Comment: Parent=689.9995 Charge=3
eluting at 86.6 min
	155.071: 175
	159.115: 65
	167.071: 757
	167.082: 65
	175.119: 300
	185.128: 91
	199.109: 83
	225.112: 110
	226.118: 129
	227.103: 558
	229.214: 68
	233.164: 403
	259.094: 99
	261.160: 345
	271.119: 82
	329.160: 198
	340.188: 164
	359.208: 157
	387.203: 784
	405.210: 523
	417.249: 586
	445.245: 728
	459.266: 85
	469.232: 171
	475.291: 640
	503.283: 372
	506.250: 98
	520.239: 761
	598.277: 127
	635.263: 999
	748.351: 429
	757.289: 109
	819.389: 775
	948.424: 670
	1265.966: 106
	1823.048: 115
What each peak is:
175.119 y1 +R
405.210 y3 +TE
520.239 y4 +D
635.263 y5 +D
748.351 y6 +L
819.389 y7 +A
948.424 y8 +Q(+0.98)
261.160 b2 +IF
387.203 y3-H2O
233.164 a2
185.128 AL internal
199.109 PE-CO internal
227.103 PE internal
259.094 EE internal
340.188 PEI internal
469.232 PEIE internal
598.277 PEIEE internal
Best hit: IFYPEIEEVQ(+0.98)ALDDTER
Conf.: firm
Elemental formula: C92H138N20O34 | Calculated monoisotopic mass: 2066.9684 Da | Mass error: +4.0 ppm | Cleavages seen: 8 of 16 | Taxon: Homo sapiens | Residues whose order the peaks leave open: I1-F2, Y3-V9, T15-E16

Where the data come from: Source organism: Homo sapiens. Protease used: trypsin. Ion dissociation was performed by HCD.